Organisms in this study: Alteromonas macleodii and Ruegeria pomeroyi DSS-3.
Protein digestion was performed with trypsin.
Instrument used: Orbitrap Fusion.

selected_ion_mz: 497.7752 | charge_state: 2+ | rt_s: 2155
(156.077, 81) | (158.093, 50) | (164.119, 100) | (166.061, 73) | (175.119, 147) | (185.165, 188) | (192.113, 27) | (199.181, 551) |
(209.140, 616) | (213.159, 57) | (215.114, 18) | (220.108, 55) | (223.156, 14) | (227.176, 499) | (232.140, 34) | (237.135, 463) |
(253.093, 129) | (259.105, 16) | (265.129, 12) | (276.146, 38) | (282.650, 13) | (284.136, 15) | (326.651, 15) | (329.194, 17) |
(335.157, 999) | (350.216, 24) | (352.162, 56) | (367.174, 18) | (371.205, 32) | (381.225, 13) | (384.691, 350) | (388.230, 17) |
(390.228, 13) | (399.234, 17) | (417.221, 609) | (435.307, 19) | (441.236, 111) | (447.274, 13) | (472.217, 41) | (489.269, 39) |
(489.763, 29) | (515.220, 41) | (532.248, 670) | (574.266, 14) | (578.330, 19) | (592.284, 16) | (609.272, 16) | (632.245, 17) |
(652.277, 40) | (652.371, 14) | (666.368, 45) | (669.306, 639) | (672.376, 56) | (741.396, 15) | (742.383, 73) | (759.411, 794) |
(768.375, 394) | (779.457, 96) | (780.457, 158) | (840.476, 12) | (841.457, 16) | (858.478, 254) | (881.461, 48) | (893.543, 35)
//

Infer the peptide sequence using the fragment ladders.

The precursor, m/z 497.7752 with charge state 2+, has neutral mass 993.536 Da.

y-ion ladder, read starting at the C-terminus, from H2O plus a proton (19.018):
y1 175.119: +156.101 = R
y2 232.140: +57.021 = G
y4 417.221: +185.081 = a gap consistent with A + N, or G + Q
y5 532.248: +115.027 = D
y6 669.306: +137.058 = H
y7 768.375: +99.069 = V
y8 881.461: +113.086 = L/I
Remainder from the last y ion to MH+: 113.08 = L/I

b ions, from the N-terminus, starting at a proton (1.007):
b2 227.176: +226.169 = tentatively L/I + L/I
b ion 578.330: +351.154 = a gap (residues unknown)

Reading, N- to C-terminus: LLVHD[185.081 Da]GR (unresolved stretches are given as masses). Mass does not tell L from I, so L stands for either.

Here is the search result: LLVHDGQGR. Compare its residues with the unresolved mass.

Gap 185.081 -> GQ (185.080)
The peptide's calculated mass is 993.536 Da.

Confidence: confident
Annotated peaks: 175.119 [y1+] | 232.140 [y2+] | 417.221 [y4+] | 532.248 [y5+] | 669.306 [y6+] | 335.157 [y6++] | 768.375 [y7+] | 384.691 [y7++] | 881.461 [y8+] | 441.236 [y8++] | 227.176 [b2+] | 578.330 [b5+] | 158.093 [y1-NH3+] | 215.114 [y2-NH3+] | 515.220 [y5-NH3+] | 652.277 [y6-NH3+] | 199.181 [a2+] | 185.165 [int. LV-CO] | 209.140 [int. VH-CO] | 213.159 [int. LV] | 237.135 [int. VH] | 253.093 [int. HD] | 350.216 [int. LVH] | 352.162 [int. VHD]